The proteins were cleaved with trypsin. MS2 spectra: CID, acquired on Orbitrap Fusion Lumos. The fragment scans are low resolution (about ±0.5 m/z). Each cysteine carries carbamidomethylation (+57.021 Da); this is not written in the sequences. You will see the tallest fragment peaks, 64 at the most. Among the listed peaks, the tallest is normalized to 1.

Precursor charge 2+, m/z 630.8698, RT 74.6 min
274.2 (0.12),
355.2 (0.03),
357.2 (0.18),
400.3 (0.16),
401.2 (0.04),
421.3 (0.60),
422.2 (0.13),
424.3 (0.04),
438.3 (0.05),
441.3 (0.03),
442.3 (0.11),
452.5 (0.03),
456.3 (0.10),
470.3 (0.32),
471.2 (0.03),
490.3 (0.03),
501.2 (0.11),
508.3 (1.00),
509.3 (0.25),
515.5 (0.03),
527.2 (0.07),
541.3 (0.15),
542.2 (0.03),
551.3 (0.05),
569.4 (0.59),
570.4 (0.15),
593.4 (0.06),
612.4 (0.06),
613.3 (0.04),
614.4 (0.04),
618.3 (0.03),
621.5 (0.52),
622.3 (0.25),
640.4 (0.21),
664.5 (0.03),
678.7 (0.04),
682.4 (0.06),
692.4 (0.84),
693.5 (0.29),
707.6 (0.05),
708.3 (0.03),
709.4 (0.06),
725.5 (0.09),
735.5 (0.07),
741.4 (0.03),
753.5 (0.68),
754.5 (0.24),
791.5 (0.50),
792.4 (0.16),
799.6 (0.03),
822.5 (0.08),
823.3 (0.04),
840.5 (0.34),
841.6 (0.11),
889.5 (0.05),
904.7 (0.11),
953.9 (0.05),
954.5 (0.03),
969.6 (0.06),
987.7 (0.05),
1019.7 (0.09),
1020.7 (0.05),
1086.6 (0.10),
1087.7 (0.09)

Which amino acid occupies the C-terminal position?
R (arginine).

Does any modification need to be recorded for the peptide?
No.

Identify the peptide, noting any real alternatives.
AGIDLVALSFVR [0.99]

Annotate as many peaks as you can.
274.2 y2
421.3 y3
508.3 y4
621.5 y5
692.4 y6
791.5 y7
904.7 y8
1019.7 y9
357.2 b4
470.3 b5
569.4 b6
640.4 b7
753.5 b8
840.5 b9
987.7 b10
1086.6 b11
490.3 y4-H2O
551.3 b6-H2O
735.5 b8-H2O
822.5 b9-H2O
969.6 b10-H2O
442.3 a5
612.4 a7
725.5 a8
422.2 y3 M+1
471.2 b5 M+1
509.3 y4 M+1
570.4 b6 M+1
693.5 y6 M+1
754.5 b8 M+1
792.4 y7 M+1
823.3 b9-H2O M+1
841.6 b9 M+1
1020.7 y9 M+1
1087.7 b11 M+1

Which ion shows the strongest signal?
m/z 508.3 represents y4, namely the last 4 residues (SFVR), charge 1+.

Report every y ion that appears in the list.
y2, y3, y4, y5, y6, y7, y8 and y9.

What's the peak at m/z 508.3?
The peak at m/z 508.3 comes from y4, that is, the last 4 residues (SFVR), charge 1+.